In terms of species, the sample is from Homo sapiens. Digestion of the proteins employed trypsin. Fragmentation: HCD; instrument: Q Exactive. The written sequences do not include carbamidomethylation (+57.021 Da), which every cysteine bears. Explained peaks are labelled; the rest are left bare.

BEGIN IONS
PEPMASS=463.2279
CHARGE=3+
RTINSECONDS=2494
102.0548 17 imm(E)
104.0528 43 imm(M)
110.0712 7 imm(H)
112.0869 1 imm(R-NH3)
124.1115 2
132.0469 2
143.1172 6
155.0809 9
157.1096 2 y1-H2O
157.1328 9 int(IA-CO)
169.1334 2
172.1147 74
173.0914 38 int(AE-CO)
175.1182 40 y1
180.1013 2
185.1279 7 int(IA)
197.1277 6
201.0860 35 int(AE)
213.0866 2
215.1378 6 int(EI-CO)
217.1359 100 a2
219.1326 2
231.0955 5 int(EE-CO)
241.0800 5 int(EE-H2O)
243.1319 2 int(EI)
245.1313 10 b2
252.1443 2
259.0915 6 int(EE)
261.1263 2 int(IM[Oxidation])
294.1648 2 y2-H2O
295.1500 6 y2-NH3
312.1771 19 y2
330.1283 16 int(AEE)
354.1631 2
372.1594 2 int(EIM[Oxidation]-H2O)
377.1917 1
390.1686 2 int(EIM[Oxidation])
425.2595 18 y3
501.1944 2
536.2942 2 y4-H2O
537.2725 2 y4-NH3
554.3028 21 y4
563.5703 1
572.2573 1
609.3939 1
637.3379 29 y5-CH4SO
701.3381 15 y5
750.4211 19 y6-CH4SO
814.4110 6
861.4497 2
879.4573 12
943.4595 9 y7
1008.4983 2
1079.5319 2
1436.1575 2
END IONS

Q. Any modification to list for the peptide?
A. Yes. Present: oxidation on M7.

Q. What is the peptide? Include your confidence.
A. MIAEEIM[Oxidation]EIHR
Confidence in the match: confident
Competing matches: none close

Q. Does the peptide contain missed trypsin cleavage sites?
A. Count: 0.